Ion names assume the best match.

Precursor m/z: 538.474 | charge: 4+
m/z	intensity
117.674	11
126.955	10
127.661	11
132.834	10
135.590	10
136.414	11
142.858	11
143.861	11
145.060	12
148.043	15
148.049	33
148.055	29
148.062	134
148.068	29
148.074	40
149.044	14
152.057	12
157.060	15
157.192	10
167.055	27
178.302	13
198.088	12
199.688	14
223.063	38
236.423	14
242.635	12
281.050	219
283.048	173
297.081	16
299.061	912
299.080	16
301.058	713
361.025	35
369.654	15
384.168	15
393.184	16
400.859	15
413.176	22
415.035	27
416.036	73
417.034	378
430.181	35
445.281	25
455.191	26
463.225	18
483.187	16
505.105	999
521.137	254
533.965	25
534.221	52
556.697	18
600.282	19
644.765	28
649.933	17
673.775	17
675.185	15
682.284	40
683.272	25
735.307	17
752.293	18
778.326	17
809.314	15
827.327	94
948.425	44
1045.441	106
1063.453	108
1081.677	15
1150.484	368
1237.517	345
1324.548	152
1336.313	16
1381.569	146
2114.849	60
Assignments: {"384.168": "y11^3+", "393.184": "y8^2+", "413.176": "y12^3+", "463.225": "y5", "533.965": "prec-H2O^4+", "534.221": "prec-H2O^4+ isotope", "600.282": "y6", "682.284": "y14-H2O^2+", "683.272": "b7", "752.293": "b8-H2O", "778.326": "y16^2+", "809.314": "b9-H2O", "827.327": "b9", "948.425": "y9", "1045.441": "y10-H2O", "1063.453": "y10", "1150.484": "y11", "1237.517": "y12", "1324.548": "y13", "1381.569": "y14"}
First choice: GEQHGSSSGSSSS[Formyl]YGQHGSGSR
ID confidence: 0.85
Other contenders: another sequence or form [0.15]
Chemical formula: C82H123N31O38
Theoretical neutral mass: 2149.8645 Da
Explained intensity: 26%
Backbone bonds with an ion: 11 of 21
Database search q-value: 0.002
Organism: Homo sapiens
Neutral mass: 2149.867 Da
Stretches of unproven order: G1-S6, G15-Q16, G18-R22

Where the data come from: organism=Mus musculus. Conditions of this sample: material: CD4+ effector T cells; extract: Strep-Tactin affinity purification of PD-1 complexes. The protease used was trypsin. Instrument: Orbitrap Fusion Lumos. Fragment m/z values are singly charged equivalents where a charge could be assigned, and as recorded otherwise.